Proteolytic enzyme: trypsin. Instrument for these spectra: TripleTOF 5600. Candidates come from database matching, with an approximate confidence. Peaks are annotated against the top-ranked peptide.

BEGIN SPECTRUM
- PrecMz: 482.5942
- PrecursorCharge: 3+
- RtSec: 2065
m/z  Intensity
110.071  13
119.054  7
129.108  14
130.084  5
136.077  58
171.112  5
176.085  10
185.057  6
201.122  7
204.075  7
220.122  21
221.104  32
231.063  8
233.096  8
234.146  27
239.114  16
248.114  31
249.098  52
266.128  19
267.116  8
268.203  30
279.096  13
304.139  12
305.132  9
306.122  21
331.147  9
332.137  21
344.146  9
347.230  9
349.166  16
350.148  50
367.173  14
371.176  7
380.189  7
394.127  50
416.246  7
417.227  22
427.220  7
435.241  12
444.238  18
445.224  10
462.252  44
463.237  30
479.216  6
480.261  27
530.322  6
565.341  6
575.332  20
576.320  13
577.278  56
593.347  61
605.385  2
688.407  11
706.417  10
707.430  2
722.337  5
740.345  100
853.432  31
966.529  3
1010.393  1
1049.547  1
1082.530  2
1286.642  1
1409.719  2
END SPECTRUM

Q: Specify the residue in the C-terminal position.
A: Lysine, i.e. K.

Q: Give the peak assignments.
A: 234.146 [y2] | 347.230 [y3] | 462.252 [y4] | 577.278 [y5] | 740.345 [y6] | 853.432 [y7] | 427.220 [y7++] | 966.529 [y8] | 266.128 [b2] | 367.173 [b3] | 480.261 [b4] | 593.347 [b5] | 706.417 [b6] | 435.241 [b7++] | 130.084 [y1-NH3] | 444.238 [y4-H2O] | 445.224 [y4-NH3] | 722.337 [y6-H2O] | 248.114 [b2-H2O] | 249.098 [b2-NH3] | 349.166 [b3-H2O] | 350.148 [b3-NH3] | 463.237 [b4-NH3] | 575.332 [b5-H2O] | 576.320 [b5-NH3] | 688.407 [b6-H2O] | 1082.530 [b9-NH3] | 201.122 [internal LS] | 221.104 [internal HT-H2O] | 231.063 [internal DD] | 239.114 [internal HT] | 279.096 [internal YD] | 344.146 [internal DDL] | 394.127 [internal YDD] | 110.071 [H immonium] | 136.077 [Y immonium]

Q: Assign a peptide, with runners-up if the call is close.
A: QHTLIIYDDLSK [0.99]

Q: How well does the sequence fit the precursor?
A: The error is +3.2 ppm relative to the theoretical m/z of 482.5927.

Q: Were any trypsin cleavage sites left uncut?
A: None.

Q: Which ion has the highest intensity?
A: Identity of m/z 740.345: y6 - the last 6 residues (YDDLSK), charge 1+.